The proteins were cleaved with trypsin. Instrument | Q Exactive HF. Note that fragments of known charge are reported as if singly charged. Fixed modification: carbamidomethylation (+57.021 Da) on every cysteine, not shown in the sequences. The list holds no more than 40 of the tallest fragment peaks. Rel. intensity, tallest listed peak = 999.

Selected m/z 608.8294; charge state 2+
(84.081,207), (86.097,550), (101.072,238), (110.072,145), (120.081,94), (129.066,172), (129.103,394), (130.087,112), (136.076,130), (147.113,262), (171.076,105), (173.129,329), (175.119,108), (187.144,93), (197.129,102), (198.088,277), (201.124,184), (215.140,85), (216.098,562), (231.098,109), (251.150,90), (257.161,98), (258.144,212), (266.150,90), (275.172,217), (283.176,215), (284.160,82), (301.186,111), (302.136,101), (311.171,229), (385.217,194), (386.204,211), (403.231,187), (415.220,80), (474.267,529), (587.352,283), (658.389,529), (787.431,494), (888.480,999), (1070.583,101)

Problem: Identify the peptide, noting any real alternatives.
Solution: GASLTEALAQQK, 0.99

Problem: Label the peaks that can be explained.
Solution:
ion	m/z
y1	147.113
y2	275.172
y3	403.231
y4	474.267
y5	587.352
y6	658.389
y7	787.431
y8	888.480
b2	129.066
b3	216.098
y1-H2O	129.103
y1-NH3	130.087
y2-H2O	257.161
y2-NH3	258.144
y3-NH3	386.204
y7-H2O^2	385.217
y10-H2O	1070.583
b3-H2O	198.088
b4-H2O	311.171
a2	101.072
internal-SL-CO	173.129
internal-LT-CO	187.144
internal-LT-H2O	197.129
internal-SL	201.124
internal-LT	215.140
internal-TE	231.098
internal-TEA	302.136
internal-LTEA	415.220
immonium K-NH3	84.081
immonium L/I	86.097

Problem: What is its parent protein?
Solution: Viral A-type inclusion protein repeat domain-containing protein (BJF96_g9409, A0AA44W9C7), residues 853 to 864.